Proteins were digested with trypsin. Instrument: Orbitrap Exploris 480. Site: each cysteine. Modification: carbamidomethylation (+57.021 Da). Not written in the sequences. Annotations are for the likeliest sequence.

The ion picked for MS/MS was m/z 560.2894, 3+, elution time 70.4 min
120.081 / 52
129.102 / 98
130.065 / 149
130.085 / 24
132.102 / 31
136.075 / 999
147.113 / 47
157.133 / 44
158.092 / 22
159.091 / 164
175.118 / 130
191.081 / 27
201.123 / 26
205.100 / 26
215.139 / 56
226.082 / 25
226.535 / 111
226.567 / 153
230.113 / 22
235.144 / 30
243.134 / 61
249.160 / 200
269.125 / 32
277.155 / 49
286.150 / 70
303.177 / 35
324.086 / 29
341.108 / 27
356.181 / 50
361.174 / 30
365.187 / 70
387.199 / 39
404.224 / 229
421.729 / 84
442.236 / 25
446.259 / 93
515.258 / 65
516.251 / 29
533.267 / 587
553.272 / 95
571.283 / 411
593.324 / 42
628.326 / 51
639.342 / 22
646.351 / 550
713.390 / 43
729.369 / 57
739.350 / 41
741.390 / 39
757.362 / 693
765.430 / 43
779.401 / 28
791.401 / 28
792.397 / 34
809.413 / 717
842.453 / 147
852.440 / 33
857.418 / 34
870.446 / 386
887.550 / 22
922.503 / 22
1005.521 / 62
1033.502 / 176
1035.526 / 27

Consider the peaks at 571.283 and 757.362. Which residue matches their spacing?
Between the peaks lies a gap of 186.079, matching tryptophan (W), for which the residue mass is 186.079.

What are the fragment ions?
- y1 +R, 175.118
- y2 +Q, 303.177
- y3 +T, 404.224
- y4 +E, 533.267
- y5 +I, 646.351
- y6 +Y, 809.413
- y7 +I, 922.503
- b5, 571.283
- b6 +W, 757.362
- b7 +I, 870.446
- b8 +Y, 1033.502
- y1-NH3, 158.092
- y3-NH3, 387.199
- y4-H2O, 515.258
- y6-H2O, 791.401
- b5-H2O, 553.272
- b6-H2O, 739.350
- b7-H2O, 852.440
- a6, 729.369
- a7, 842.453
- a8, 1005.521
- IE-CO internal, 215.139
- TQ internal, 230.113
- IE internal, 243.134
- IY-CO internal, 249.160
- IY internal, 277.155
- immonium Y, 136.075
- immonium W, 159.091

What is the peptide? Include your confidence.
EGRLDWIYIETQR
Posterior probability: 98%

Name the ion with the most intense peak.
Assignment for m/z 136.075: immonium Y, i.e. the immonium ion of tyrosine.

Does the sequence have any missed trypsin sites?
Cleavage did not occur after R3; the total is 1.